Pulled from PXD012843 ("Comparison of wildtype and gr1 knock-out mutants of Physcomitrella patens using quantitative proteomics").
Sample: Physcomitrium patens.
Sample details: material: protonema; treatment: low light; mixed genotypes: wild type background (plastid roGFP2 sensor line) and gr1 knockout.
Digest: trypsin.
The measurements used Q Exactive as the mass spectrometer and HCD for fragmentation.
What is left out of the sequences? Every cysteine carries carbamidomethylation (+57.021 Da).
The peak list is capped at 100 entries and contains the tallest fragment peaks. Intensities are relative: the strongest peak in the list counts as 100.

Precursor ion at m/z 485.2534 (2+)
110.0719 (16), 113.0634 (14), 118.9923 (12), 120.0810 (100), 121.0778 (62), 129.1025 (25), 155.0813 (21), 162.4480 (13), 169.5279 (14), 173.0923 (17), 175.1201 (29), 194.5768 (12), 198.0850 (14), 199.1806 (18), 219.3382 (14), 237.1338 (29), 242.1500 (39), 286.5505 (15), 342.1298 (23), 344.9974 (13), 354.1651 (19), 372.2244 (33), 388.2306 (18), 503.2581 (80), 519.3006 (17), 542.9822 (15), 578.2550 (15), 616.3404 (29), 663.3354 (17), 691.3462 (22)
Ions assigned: y1 at 175.1201 | y3 at 388.2306 | y4 at 503.2581 | y5 at 616.3404 | b3 at 354.1651
Top hit: (-17.03)-QELIDNVR [98%]
Bond coverage: 4 of 7
Observed mass: 968.492 Da